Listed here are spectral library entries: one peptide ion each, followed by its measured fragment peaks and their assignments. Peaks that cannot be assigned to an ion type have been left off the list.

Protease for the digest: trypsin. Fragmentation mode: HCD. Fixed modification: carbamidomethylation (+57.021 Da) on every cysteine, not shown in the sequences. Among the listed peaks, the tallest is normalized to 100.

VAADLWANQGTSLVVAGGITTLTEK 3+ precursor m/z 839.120
143.118 9 a2
147.113 5 y1
159.092 6 imm. W
171.113 16 b2
171.149 6 internal VV-28
173.128 3 internal SL-28
185.165 3 internal LV-28
199.144 4 internal VV
201.123 4 internal SL
213.160 5 internal LV
228.134 4 internal VAG
242.151 6 b3
243.110 3 internal NQ
258.108 6 internal AAD
258.145 5 y2-18
276.155 5 y2
299.173 4 internal AGGI
357.176 10 b4
371.194 9 internal AADL
377.204 20 y3
383.268 3 internal LVVA
442.268 8 a5
470.260 17 b5
490.288 13 y4
573.321 4 y5-18
591.339 17 y5
638.321 3 b6-18
656.339 27 b6
692.384 27 y6
805.470 9 y7
841.412 6 b8
862.489 28 y8
901.500 5 y9-18
919.510 100 y9
952.461 4 b9-17
969.478 11 b9
972.529 3 y10-18
990.546 62 y10
1009.487 3 b10-17
1026.494 6 b10
1071.608 3 y11-18
1089.616 46 y11
1109.536 4 b11-18
1110.541 4 b11-18+i
1127.548 7 b11
1188.689 14 y12
1196.571 22 b12-18
1197.571 23 b12-17
1214.575 9 b12
1309.648 11 b13-18
1327.658 7 b13
1426.728 4 b14
P(correct): 99%

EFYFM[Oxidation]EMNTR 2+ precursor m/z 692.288
158.092 4 y1-17
175.119 41 y1
249.123 99 a2
259.109 11 b2-18
259.140 6 y2-17
276.167 12 y2
277.118 52 b2
390.210 29 y3
422.173 25 b3-18
424.155 6 internal FM[Oxidation]E
440.180 19 b3
440.700 9 y7-64^2
472.703 21 y7^2
521.251 41 y4
569.234 7 b4-18
632.290 7 y5-18
633.266 11 y5-17
650.292 91 y5
733.330 71 y6-64
797.327 75 y6
880.396 100 y7-64
944.391 54 y7
1043.465 49 y8-64
1107.464 27 y8
P(correct): 99%

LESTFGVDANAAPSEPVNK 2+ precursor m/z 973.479
215.138 5 a2
243.134 16 b2
244.130 4 y2-17
249.124 4 internal TF
261.156 8 y2
413.204 4 b4-18
457.275 65 y4
753.386 6 y7-17
770.404 100 y7
841.444 15 y8
912.475 8 y9
1026.525 7 y10
1097.562 14 y11
1105.505 5 b11
1212.588 22 y12
1311.654 5 y13
1368.673 21 y14
P(correct): 99%